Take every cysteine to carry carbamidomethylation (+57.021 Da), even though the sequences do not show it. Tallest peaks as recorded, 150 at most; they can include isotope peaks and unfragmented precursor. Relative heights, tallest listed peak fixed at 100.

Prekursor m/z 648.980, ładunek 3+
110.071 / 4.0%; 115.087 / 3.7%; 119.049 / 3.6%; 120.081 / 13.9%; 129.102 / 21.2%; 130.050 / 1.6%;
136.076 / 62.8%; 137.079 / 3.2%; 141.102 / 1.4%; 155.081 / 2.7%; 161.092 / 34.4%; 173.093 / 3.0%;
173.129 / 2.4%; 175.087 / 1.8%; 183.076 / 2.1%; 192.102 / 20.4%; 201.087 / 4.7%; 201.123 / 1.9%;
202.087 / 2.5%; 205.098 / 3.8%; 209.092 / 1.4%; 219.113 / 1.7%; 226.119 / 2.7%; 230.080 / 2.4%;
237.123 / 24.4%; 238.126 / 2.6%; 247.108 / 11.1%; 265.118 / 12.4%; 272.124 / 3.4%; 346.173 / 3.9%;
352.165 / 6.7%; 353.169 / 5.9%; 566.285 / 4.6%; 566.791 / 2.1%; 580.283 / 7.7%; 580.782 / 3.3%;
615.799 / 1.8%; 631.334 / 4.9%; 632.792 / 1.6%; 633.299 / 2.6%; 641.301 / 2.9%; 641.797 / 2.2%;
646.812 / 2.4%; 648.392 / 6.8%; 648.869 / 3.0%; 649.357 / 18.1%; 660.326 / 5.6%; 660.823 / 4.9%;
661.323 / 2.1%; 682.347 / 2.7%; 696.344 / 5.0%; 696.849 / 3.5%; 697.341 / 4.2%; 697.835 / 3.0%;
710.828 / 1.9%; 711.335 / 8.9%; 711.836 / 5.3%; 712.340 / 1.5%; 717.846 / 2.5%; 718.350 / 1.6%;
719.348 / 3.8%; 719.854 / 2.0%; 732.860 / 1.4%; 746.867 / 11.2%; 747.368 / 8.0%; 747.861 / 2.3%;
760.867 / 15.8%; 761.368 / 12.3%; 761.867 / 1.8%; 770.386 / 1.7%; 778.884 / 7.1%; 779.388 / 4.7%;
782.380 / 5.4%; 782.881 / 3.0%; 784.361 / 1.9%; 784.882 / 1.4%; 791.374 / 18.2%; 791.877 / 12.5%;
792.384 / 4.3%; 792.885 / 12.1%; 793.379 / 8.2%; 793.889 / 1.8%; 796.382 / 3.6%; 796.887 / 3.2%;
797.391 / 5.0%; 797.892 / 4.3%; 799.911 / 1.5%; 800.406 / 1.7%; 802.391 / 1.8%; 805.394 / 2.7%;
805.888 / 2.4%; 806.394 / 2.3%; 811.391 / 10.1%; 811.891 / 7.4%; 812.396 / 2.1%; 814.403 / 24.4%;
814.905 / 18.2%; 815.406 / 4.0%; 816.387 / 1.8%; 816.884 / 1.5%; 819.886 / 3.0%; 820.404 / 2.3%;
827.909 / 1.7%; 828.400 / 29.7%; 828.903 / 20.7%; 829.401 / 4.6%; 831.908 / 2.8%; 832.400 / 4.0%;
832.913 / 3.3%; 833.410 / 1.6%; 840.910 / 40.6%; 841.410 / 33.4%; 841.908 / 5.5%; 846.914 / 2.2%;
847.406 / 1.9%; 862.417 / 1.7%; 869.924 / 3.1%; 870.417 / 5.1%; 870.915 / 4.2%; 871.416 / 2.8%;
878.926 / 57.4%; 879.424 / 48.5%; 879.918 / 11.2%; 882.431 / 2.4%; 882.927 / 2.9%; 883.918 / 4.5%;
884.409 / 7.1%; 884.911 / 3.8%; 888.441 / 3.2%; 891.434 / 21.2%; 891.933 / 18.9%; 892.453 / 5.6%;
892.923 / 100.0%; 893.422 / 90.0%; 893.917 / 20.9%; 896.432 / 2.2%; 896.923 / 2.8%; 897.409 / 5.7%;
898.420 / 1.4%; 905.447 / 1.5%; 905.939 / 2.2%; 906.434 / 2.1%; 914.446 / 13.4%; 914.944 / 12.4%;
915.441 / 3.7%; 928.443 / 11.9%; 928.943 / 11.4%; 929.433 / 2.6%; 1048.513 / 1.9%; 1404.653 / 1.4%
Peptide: YTVFDRDNNRVGFAEAA
Probability correct: 0.99
Elemental formula: C85H125N25O28
Theoretical neutral mass: 1943.9126 Da
Intensity explained: 56%
Bond coverage: 12 of 16
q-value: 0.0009
Neutral mass: 1943.918 Da
Residues the ladder does not order: N8-R10, V11-G12, F13-A14
Annotated peaks: 161.09 is y2; 1048.51 is y10; 660.33 is y12(2+); 717.85 is y13(2+); 791.37 is y14(2+); 840.91 is y15(2+); 891.43 is y16(2+); 265.12 is b2; 782.38 is b6; 897.41 is b7; 641.30 is b10(2+); 719.35 is b12(2+); 828.40 is b14(2+); 892.92 is b15(2+); 928.44 is b16(2+); 272.12 is y3-H2O; 831.91 is y15-H2O(2+); 832.40 is y15-NH3(2+); 882.43 is y16-H2O(2+); 882.93 is y16-NH3(2+); 247.11 is b2-H2O; 346.17 is b3-H2O; 632.79 is b10-NH3(2+); 710.83 is b12-NH3(2+); 784.36 is b13-NH3(2+); 819.89 is b14-NH3(2+); 883.92 is b15-H2O(2+); 884.41 is b15-NH3(2+); 237.12 is a2; 173.09 is internal-AE-CO; 173.13 is internal-TV-CO; 183.08 is internal-AE-H2O; 201.09 is internal-AE; 201.12 is internal-TV; 205.10 is internal-GF; 219.11 is internal-FA; 120.08 is immonium F; 136.08 is immonium Y; 137.08 is immonium Y isotope; 238.13 is a2 isotope; 641.80 is b10(2+) isotope; 660.82 is y12(2+) isotope; 661.32 is y12(2+) 2nd isotope; 718.35 is y13(2+) isotope; 719.85 is b12(2+) isotope; 791.88 is y14(2+) isotope; 792.38 is y14(2+) 2nd isotope; 828.90 is b14(2+) isotope; 829.40 is b14(2+) 2nd isotope; 841.41 is y15(2+) isotope; 841.91 is y15(2+) 2nd isotope; 884.91 is b15-NH3(2+) isotope; 891.93 is y16(2+) isotope; 893.42 is b15(2+) isotope; 893.92 is b15(2+) 2nd isotope; 898.42 is b7 isotope; 928.94 is b16(2+) isotope

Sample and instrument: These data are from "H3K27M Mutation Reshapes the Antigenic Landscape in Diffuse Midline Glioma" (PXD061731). Organism of origin: Homo sapiens. Recorded for this sample: strain: BT245; material: cells; genotype: H3K27M knockout (mutant H3F3A allele disrupted); health: diffuse midline glioma, H3K27-altered; treatment: untreated; medium: tumour stem medium; extract: HLA class I immunoprecipitation (W6/32). Enzyme field: none; sample not digested. MS2 spectra: HCD, acquired on Orbitrap Exploris 480.